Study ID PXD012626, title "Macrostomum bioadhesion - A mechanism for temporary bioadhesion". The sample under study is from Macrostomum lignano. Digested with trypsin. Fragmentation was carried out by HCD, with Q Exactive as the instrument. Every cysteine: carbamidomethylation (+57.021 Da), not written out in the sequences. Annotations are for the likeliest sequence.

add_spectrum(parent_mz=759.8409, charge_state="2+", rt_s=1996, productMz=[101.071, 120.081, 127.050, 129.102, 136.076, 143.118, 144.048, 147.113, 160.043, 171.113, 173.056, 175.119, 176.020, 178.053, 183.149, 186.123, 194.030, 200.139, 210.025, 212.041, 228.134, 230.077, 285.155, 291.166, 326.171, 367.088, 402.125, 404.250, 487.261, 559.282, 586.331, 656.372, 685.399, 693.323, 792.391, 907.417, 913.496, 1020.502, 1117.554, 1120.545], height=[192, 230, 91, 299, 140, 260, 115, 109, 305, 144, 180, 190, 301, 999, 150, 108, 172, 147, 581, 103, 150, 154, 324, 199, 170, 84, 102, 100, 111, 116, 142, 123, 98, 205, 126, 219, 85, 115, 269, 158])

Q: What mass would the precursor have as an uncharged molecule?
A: A neutral mass of 1517.667 Da follows from (m/z − 1.00728) × 2.

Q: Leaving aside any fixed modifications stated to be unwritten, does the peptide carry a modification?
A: None to report.

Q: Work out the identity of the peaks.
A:
147.113,y1
291.166,y3
404.250,y4
693.323,y6
792.391,y7
907.417,y8
1020.502,y9
1117.554,y10
559.282,y10^2+
173.056,b2
402.125,b4
129.102,y1-H2O
326.171,DPL internal

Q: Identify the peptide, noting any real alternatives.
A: GDNDPLDVCEIGSK
Match probability: 99%
Could also be: -

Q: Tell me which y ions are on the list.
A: y1, y3, y4, y6, y7, y8, y9 and y10.

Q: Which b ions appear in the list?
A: b2 and b4.

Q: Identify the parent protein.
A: Inorganic pyrophosphatase (A0A1I8G0H3), residues 212 to 225 (shared; other genes: 2).

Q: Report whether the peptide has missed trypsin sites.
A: No.